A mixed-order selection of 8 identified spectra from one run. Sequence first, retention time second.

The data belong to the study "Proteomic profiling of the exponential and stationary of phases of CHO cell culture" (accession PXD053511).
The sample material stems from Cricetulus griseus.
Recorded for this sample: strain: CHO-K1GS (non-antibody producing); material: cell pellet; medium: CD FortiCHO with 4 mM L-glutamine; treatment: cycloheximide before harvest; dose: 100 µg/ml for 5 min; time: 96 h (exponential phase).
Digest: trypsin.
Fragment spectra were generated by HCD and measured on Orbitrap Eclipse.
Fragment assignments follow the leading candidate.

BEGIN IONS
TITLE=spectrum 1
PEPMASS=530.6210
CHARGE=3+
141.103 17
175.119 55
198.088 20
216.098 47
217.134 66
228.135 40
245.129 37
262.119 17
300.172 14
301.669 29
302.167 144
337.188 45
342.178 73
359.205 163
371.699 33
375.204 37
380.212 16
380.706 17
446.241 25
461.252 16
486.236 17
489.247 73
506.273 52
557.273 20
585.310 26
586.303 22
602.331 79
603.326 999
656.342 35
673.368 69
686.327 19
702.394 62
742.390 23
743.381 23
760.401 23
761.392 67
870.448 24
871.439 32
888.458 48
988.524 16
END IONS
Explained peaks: [(175.12, "y1 +R"), (359.21, "y3 +PS"), (506.27, "y4 +F"), (603.33, "y5 +P"), (302.17, "y5²⁺"), (702.39, "y6 +V"), (988.52, "y9 +ASQ"), (228.14, "b2 +VQ"), (342.18, "b3 +N"), (489.25, "b4 +F"), (602.33, "b5 +L"), (673.37, "b6 +A"), (760.40, "b7 +S"), (888.46, "b8 +Q"), (586.30, "y5-NH3"), (585.31, "b5-NH3"), (656.34, "b6-NH3"), (742.39, "b7-H2O"), (743.38, "b7-NH3"), (870.45, "b8-H2O"), (871.44, "b8-NH3"), (461.25, "a4"), (198.09, "int(SQ-H2O)"), (216.10, "int(SQ)"), (217.13, "int(PF-CO)"), (245.13, "int(PF)"), (262.12, "int(NF)"), (375.20, "int(NFL)"), (446.24, "int(NFLA)")]
Peptide: VQNFLASQVPFPSR (0.99)
RT (min): 77.8

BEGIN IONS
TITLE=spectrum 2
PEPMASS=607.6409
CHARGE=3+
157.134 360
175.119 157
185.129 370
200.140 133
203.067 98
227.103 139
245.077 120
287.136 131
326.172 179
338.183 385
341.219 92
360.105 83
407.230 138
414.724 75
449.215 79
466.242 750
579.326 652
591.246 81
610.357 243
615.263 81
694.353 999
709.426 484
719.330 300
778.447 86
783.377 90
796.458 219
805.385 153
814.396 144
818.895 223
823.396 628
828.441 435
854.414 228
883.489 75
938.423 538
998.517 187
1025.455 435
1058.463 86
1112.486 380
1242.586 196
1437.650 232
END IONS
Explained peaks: [(175.12, "y1 +R"), (338.18, "y2 +Y"), (466.24, "y3 +Q"), (579.33, "y4 +I"), (694.35, "y5 +D"), (823.40, "y6 +E"), (938.42, "y7 +D"), (1025.46, "y8 +S"), (1112.49, "y9 +S"), (1437.65, "y12 +PEV"), (719.33, "y12²⁺"), (783.38, "y13²⁺ +K"), (818.90, "y14²⁺ +A"), (854.41, "y15²⁺ +A"), (185.13, "b2 +LA"), (610.36, "b6"), (709.43, "b7 +V"), (796.46, "b8 +S"), (883.49, "b9 +S"), (998.52, "b10 +D"), (1242.59, "b12 +ED"), (449.22, "y3-NH3"), (805.39, "y6-H2O"), (778.45, "b8-H2O"), (157.13, "a2"), (200.14, "int(AK)"), (203.07, "int(SD)"), (227.10, "int(PE)"), (245.08, "int(DE)"), (326.17, "int(PEV)"), (360.11, "int(DED)"), (615.26, "int(PEVSSD)")]
Peptide: LAAKPEVSSDEDIQYR (0.99)
RT (min): 38.5

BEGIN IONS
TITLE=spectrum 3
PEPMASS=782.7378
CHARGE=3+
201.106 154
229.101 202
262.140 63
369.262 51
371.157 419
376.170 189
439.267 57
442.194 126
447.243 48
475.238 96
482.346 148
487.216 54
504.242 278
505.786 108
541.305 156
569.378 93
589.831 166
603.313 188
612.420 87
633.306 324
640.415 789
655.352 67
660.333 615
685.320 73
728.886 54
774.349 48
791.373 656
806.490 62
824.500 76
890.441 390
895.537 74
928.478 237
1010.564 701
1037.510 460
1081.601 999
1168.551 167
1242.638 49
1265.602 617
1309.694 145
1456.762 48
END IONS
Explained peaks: [(262.14, "y2 +DK"), (504.24, "y4 +NQ"), (603.31, "y5 +V"), (660.33, "y6 +G"), (791.37, "y7 +M"), (890.44, "y8 +V"), (1037.51, "y9 +F"), (1168.55, "y10 +M"), (1265.60, "y11 +P"), (633.31, "y11²⁺"), (369.26, "b3 +RVI"), (482.35, "b4 +I"), (569.38, "b5 +S"), (640.42, "b6 +A"), (824.50, "b8 +PS"), (895.54, "b9 +A"), (1010.56, "b10 +D"), (505.79, "b10²⁺"), (1081.60, "b11 +A"), (541.31, "b11²⁺"), (589.83, "b12²⁺ +P"), (1309.69, "b13 +M"), (655.35, "b13²⁺"), (1456.76, "b14 +F"), (728.89, "b14²⁺"), (487.22, "y4-NH3"), (774.35, "y7-NH3"), (806.49, "b8-H2O"), (439.27, "b9-H2O²⁺"), (612.42, "a6"), (201.11, "int(PM-CO)"), (229.10, "int(PM)"), (371.16, "int(PSAD)"), (376.17, "int(PMF)"), (442.19, "int(PSADA)"), (475.24, "int(PMFV)")]
Peptide: RVIISAPSADAPMFVMGVNQDK (0.99)
RT (min): 78.0

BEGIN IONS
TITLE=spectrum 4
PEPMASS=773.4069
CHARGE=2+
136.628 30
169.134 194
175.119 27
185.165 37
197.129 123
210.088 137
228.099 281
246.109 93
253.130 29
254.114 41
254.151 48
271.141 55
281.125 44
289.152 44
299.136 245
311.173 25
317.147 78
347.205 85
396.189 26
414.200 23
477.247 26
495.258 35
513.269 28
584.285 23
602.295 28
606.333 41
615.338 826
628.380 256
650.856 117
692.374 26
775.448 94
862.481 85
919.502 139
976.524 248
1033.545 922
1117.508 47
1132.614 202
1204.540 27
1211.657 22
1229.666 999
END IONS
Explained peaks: [(175.12, "y1 +R"), (347.21, "y3 +TA"), (628.38, "y6 +PAI"), (775.45, "y7 +F"), (862.48, "y8 +S"), (919.50, "y9 +G"), (976.52, "y10 +G"), (1033.55, "y11 +G"), (1132.61, "y12 +V"), (1229.67, "y13 +P"), (615.34, "y13²⁺"), (650.86, "y14²⁺ +A"), (246.11, "b3 +GST"), (317.15, "b4 +A"), (414.20, "b5 +P"), (513.27, "b6 +V"), (1211.66, "y13-H2O"), (606.33, "y13-H2O²⁺"), (692.37, "y15-H2O²⁺"), (228.10, "b3-H2O"), (299.14, "b4-H2O"), (396.19, "b5-H2O"), (495.26, "b6-H2O"), (289.15, "a4"), (169.13, "int(PV-CO)"), (197.13, "int(PV)"), (254.15, "int(PVG)"), (271.14, "int(VGGG)"), (311.17, "int(PVGG)")]
Peptide: GSTAPVGGGSFPAITAR (0.99)
RT (min): 58.6

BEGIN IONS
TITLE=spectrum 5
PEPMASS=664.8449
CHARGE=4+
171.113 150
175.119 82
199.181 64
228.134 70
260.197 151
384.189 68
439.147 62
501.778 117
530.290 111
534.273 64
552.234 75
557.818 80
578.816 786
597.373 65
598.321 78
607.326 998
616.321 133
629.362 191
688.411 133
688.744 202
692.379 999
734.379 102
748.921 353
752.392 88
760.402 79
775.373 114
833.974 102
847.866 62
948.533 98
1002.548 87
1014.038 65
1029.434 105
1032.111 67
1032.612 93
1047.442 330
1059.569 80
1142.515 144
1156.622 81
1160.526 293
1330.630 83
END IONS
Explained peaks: [(260.20, "y2 +LK"), (597.37, "y5 +SHL"), (1002.55, "y9"), (501.78, "y9²⁺"), (1059.57, "y10 +G"), (530.29, "y10²⁺"), (1156.62, "y11 +P"), (578.82, "y11²⁺"), (607.33, "y12²⁺ +G"), (692.38, "y14²⁺ +GL"), (748.92, "y15²⁺ +L"), (833.97, "y17²⁺ +GL"), (1014.04, "y21²⁺"), (752.39, "y23³⁺ +PM"), (171.11, "b2 +AV"), (228.13, "b3 +G"), (1047.44, "b12"), (1160.53, "b13 +L"), (1330.63, "b15 +LG"), (598.32, "y12-H2O²⁺"), (384.19, "b5-H2O"), (1029.43, "b12-H2O"), (1142.52, "b13-H2O")]
Peptide: AVGSSPMGSSEGLLGLGPGPNGHSHLLK (0.99)
RT (min): 64.2

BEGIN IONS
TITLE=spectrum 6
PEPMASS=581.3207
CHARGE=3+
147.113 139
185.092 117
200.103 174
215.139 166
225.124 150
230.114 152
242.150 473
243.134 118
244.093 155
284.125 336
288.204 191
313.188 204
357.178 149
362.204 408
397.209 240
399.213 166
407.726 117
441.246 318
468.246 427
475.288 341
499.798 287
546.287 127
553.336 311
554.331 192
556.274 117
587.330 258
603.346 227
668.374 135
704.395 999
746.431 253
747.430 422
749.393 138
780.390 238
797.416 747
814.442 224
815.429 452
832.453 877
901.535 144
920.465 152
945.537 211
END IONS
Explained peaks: [(147.11, "y1 +K"), (362.20, "y3 +SQ"), (475.29, "y4 +L"), (603.35, "y5 +Q"), (704.40, "y6 +T"), (832.45, "y7 +Q"), (945.54, "y8 +L"), (242.15, "b2 +LQ"), (313.19, "b3 +A"), (441.25, "b4 +Q"), (554.33, "b5 +L"), (668.37, "b6 +N"), (797.42, "b7 +E"), (814.44, "y7-H2O"), (815.43, "y7-NH3"), (407.73, "y7-H2O²⁺"), (225.12, "b2-NH3"), (780.39, "b7-NH3"), (200.10, "int(QA)"), (215.14, "int(EL-CO)"), (230.11, "int(QT)"), (243.13, "int(EL)"), (244.09, "int(NE)"), (357.18, "int(LNE)")]
Peptide: LQAQLNELQTQLSQK (0.99)
RT (min): 63.9

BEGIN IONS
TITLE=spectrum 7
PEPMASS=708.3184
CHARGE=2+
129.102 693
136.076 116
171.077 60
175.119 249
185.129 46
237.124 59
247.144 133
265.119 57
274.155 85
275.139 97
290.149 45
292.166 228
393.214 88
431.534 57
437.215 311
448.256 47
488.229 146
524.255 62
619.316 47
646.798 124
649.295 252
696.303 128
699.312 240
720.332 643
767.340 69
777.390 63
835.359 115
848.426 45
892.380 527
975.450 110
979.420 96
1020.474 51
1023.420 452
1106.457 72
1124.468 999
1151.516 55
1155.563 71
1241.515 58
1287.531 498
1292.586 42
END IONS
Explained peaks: [(175.12, "y1 +R"), (290.15, "y2 +D"), (437.22, "y3 +F"), (649.30, "y5 +PD"), (720.33, "y6 +A"), (835.36, "y7 +D"), (892.38, "y8 +G"), (1023.42, "y9 +M"), (1124.47, "y10 +T"), (1287.53, "y11 +Y"), (292.17, "b2 +KY"), (393.21, "b3 +T"), (524.26, "b4 +M"), (696.30, "b6 +GD"), (767.34, "b7 +A"), (979.42, "b9 +PD"), (1241.52, "b11 +FD"), (1106.46, "y10-H2O"), (274.16, "b2-H2O"), (275.14, "b2-NH3"), (699.31, "parent-H2O²⁺"), (237.12, "int(YT-CO)"), (265.12, "int(YT)"), (136.08, "Imm-Y")]
Peptide: KYTMGDAPDFDR (0.99)
RT (min): 41.3

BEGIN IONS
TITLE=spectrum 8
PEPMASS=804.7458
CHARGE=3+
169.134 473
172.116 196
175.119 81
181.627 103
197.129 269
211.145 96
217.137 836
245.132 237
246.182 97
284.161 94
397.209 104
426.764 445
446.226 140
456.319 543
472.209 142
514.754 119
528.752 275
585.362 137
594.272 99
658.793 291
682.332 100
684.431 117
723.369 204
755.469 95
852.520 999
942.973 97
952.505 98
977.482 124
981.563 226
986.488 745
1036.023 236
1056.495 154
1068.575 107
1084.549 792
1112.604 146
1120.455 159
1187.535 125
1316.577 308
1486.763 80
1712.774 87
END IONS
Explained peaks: [(246.18, "y2 +VK"), (456.32, "y4 +PL"), (585.36, "y5 +E"), (684.43, "y6 +V"), (755.47, "y7 +A"), (852.52, "y8 +P"), (426.76, "y8²⁺"), (981.56, "y9 +E"), (1112.60, "y10 +M"), (1486.76, "y13 +TC[Carbamidomethyl]L"), (942.97, "y17²⁺"), (986.49, "y18²⁺ +S"), (1036.02, "y19²⁺ +V"), (1084.55, "y20²⁺ +P"), (723.37, "y20³⁺"), (245.13, "b2 +ML"), (1187.54, "b11"), (594.27, "b11²⁺"), (977.48, "y18-H2O²⁺"), (217.14, "a2"), (169.13, "int(PV-CO)"), (197.13, "int(PV)"), (211.15, "int(LP)"), (284.16, "int(PVS)"), (397.21, "int(EPAV)")]
Peptide: MLPVSGGFHTC[Carbamidomethyl]LMEPAVEPLVK (0.99)
RT (min): 84.2